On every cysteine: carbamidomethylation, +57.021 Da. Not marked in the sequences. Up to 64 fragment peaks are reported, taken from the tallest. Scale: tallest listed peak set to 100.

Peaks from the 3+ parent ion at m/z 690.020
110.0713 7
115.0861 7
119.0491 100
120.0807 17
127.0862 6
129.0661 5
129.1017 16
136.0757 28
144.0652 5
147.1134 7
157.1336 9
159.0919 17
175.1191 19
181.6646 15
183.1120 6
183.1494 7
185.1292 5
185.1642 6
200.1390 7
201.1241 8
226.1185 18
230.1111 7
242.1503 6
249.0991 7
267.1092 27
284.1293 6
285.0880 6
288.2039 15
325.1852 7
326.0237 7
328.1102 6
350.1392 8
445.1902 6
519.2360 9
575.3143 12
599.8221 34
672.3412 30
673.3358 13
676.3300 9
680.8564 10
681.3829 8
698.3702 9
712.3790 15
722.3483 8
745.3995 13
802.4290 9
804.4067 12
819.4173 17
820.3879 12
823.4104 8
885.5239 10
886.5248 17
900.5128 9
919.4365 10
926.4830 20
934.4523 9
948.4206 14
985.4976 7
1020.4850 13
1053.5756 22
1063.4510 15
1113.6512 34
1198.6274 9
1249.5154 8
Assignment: (ac)-TSDVTVGPAPGQYQLSHLR (90%)
Modifications: acetylation on the N-terminus
Chemical formula: C90H142N26O30
Theoretical neutral mass: 2067.0385 Da
Taxon: Mycobacterium tuberculosis
Neutral mass: 2067.038 Da
Fragment matches: 110.0713 is Imm-H, 136.0757 is Imm-Y, 144.0652 is b1, 175.1191 is y1, 288.2039 is y2, 328.1102 is b3-H2O, 445.1902 is b4, 599.8221 is y10 2+, 712.3790 is y13 2+, 1198.6274 is y10

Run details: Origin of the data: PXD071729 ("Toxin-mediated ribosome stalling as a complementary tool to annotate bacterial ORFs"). The sample material stems from Mycobacterium tuberculosis H37Rv. Enzymatic digestion was performed using trypsin. These spectra were measured on Orbitrap Eclipse.